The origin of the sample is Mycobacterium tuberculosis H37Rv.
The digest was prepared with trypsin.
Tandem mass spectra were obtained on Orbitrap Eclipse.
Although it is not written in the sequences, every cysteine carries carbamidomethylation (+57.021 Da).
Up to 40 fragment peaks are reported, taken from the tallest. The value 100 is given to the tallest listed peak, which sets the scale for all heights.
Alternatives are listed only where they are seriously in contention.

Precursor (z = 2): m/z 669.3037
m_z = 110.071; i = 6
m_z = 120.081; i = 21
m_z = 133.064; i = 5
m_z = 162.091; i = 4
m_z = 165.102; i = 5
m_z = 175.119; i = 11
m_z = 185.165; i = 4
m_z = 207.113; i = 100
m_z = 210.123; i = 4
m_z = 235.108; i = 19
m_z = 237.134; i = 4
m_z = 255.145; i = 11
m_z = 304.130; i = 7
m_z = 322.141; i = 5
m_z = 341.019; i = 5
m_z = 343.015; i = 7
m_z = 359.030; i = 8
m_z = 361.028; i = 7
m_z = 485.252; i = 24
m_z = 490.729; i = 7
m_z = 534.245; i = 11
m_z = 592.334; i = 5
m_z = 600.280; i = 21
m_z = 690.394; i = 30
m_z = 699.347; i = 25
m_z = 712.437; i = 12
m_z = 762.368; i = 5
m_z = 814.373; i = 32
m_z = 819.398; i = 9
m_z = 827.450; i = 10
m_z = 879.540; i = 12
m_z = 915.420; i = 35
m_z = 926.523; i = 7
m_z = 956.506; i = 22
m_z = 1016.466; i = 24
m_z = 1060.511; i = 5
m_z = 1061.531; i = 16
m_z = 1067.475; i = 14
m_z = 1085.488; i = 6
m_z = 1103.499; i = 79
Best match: SFSTTDVDFYR
Match probability: 99%
Molecular formula: C60H84N14O21
Error: -0.5 ppm
Matched intensity: 63%
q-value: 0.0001
Protein: Leucine--tRNA ligase (leuS, P9WFV1)
Residues: 161-171
Peak labels:
* 175.119 = y1
* 485.252 = y3
* 600.280 = y4
* 699.347 = y5
* 814.373 = y6
* 915.420 = y7
* 1016.466 = y8
* 1103.499 = y9
* 235.108 = b2
* 322.141 = b3
* 1085.488 = y9-H2O
* 304.130 = b3-H2O
* 207.113 = a2
* 120.081 = immonium F